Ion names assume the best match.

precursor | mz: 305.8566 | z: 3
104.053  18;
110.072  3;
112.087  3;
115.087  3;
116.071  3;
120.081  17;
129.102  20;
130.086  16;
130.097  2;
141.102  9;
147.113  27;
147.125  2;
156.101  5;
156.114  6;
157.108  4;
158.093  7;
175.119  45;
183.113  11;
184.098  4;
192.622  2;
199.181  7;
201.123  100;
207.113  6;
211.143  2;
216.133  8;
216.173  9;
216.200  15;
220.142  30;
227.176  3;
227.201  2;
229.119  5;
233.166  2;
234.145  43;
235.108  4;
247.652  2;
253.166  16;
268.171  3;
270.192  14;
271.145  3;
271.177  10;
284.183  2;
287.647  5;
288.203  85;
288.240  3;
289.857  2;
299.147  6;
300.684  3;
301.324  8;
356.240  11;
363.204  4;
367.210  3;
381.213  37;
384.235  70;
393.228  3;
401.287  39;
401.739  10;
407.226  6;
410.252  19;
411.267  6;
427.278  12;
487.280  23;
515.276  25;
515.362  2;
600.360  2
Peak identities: 175.119: y1, 288.203: y2, 401.287: y3, 401.739: y6^2, 270.192: b2, 384.235: b3, 192.622: b3^2, 515.276: b4, 157.108: y1-H2O, 158.093: y1-NH3, 271.177: y2-NH3, 393.228: y6-NH3^2, 253.166: b2-NH3, 367.210: b3-NH3, 356.240: a3, 487.280: a4, 199.181: LI-CO internal, 227.176: LI internal, 104.053: Imm-M, 112.087: Imm-R-NH3
Assignment: LRNMLIR
Probability: 99%
PTMs: none; Precursor mass error: -0.5 ppm; Bond coverage: 6 of 6; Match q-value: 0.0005

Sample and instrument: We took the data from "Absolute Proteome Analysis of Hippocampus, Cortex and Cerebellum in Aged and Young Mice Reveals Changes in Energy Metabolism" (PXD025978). The sample was sourced from Mus musculus. Experimental condition: strain: C57BL/10J; extract: SDS lysate, MED FASP LysC and trypsin digest. Cleavage enzyme: trypsin. Acquired on Q Exactive HF with HCD.